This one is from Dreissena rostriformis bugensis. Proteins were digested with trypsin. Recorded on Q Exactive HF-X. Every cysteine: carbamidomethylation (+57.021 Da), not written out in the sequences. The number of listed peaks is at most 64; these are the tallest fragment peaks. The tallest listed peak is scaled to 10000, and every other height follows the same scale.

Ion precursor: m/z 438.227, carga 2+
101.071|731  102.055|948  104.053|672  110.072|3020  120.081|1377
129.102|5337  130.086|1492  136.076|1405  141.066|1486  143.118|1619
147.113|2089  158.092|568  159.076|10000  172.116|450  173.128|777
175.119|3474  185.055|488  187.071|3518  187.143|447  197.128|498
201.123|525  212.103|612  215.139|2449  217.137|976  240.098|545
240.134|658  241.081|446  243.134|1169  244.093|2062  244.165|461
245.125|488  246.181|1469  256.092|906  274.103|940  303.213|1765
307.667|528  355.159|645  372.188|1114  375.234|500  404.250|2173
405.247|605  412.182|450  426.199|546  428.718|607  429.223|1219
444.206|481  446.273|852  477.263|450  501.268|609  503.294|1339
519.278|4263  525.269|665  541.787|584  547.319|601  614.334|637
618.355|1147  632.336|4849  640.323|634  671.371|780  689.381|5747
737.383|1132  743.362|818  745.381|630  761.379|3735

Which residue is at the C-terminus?
Lysine (K)

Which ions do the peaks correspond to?
159.076 [a2], 689.381 [y7], 129.102 [y1-H2O], 519.278 [y5], 187.071 [b2], 404.250 [y4], 147.113 [y1], 244.093 [b3], 130.086 [y1-NH3], 246.181 [y2], 429.223 [prec-H2O^2], 274.103 [internal DGT], 256.092 [internal DGT-H2O], 671.371 [y7-H2O], 501.268 [y5-H2O]

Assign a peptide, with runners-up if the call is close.
DAGIDGTVK - very high

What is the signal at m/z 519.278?
Assignment for m/z 519.278: y5, i.e. the last 5 residues (DGTVK), charge 1+.